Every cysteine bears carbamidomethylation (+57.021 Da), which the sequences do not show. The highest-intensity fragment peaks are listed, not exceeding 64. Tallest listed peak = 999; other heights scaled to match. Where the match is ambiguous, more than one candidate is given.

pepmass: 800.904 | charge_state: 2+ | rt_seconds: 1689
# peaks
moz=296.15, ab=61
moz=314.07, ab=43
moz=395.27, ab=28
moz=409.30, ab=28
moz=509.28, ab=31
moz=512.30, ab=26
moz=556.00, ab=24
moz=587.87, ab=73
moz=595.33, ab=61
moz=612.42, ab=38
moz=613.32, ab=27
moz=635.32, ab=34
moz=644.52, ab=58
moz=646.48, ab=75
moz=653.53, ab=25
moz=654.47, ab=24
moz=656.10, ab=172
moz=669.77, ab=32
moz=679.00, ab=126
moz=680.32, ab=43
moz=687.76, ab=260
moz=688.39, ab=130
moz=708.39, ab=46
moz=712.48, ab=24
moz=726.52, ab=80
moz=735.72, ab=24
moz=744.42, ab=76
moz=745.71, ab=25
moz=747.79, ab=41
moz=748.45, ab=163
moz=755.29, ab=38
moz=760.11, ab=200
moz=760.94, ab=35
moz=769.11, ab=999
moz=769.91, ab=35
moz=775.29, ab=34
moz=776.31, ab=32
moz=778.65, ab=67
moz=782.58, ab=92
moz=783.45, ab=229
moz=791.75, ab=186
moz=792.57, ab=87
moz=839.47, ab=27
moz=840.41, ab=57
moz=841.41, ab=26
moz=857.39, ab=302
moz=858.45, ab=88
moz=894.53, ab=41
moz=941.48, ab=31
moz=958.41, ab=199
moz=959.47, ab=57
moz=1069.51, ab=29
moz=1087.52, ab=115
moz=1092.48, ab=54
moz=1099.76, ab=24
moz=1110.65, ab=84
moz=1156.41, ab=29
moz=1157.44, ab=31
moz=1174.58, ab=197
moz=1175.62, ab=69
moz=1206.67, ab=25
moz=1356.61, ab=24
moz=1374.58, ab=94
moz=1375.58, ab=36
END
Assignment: IISISETPNHNTM(+15.99)K (confidence 99%)
Modifications: oxidation on M13 | Molecular formula: C67H113N19O24S | Protein match: Uncharacterized protein (NWMN_1341, A0A0H3KCR3) | Protein positions: 3-16 | Species: Staphylococcus aureus | Residues the ladder does not order: P8-H10, T12-K14
Peak assignments:
395.27  y3
509.28  y4
857.39  y7
958.41  y8
1087.52  y9
1174.58  y10
587.87  y10++
1374.58  y12
687.76  y12++
314.07  b3
744.42  b7
1092.48  b10
1206.67  b11
839.47  y7-H2O
840.41  y7-NH3
941.48  y8-NH3
1069.51  y9-H2O
1156.41  y10-H2O
1157.44  y10-NH3
1356.61  y12-H2O
679.00  y12-H2O++
296.15  b3-H2O
409.30  b4-H2O
726.52  b7-H2O
791.75  precursor-H2O++
858.45  y7 13C
959.47  y8 13C
1175.62  y10 13C
1375.58  y12 13C

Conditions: Sample from Staphylococcus aureus subsp. aureus str. Newman. Experimental condition: strain: Newman; material: cells; medium: chemically defined medium without methionine; treatment: methionine addition after methionine deprivation; dose: 10 mM methionine; time: 60 min after methionine addition; method: Orbitrap Elite, label-free. The proteins had been digested by trypsin. The peptide ions were fragmented by CID. Low-resolution MS/MS; allow 0.5 m/z on fragment masses.